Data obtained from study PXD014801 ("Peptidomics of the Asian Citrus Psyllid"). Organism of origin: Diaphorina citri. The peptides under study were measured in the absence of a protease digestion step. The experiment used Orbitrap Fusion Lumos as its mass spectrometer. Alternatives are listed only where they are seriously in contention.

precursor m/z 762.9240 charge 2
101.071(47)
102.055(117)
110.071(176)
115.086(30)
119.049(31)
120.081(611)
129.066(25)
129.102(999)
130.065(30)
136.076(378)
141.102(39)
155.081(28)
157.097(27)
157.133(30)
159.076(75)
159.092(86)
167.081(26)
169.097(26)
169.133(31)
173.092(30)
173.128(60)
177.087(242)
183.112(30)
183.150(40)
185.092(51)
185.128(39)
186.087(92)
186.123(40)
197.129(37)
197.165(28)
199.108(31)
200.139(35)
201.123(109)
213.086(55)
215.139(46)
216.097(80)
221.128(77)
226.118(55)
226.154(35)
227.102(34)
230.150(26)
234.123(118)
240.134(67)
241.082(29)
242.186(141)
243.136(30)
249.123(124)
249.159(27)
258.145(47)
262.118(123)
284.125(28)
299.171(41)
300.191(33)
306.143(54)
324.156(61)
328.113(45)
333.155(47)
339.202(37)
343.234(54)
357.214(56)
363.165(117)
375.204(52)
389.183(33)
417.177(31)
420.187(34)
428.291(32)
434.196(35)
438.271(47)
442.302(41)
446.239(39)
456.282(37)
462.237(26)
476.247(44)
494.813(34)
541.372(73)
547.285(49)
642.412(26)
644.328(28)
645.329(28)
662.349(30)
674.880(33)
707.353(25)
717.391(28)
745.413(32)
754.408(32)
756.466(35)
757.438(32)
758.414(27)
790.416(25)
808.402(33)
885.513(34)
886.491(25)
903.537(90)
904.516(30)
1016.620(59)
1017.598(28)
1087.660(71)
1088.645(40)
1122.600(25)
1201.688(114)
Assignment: LKTVVTNFLANFTG [99%]
Modifications: none; Calculated mass: 1523.8348 Da; Explained intensity: 33%; Bonds covered: 11 of 13; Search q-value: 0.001; Protein match: ATP synthase subunit alpha, mitochondrial-like (LOC108253615, A0A3Q0JCM3); Location: 533-546; Taxon: Diaphorina citri; Measured neutral mass: 1523.833 Da
Peak labels:
y(2)	177.087
y(3)	324.156
b(2)	242.186
b(3)	343.234
b(4)	442.302
b(5)	541.372
b(6)	642.412
b(7)	756.466
b(8)	903.537
b(9)	1016.620
b(10)	1087.660
b(11)	1201.688
b(12)^2	674.880
y(2)-18	159.076
y(3)-18	306.143
y(4)-18	420.187
b(8)-18	885.513
b(8)-17	886.491
precursor-17^2	754.408
int. LAN	299.171
int. TVV	300.191
int. ANF	333.155
int. TNF	363.165
int. NFL	375.204
int. NFLA	446.239
int. VTNF	462.237
imm. F	120.081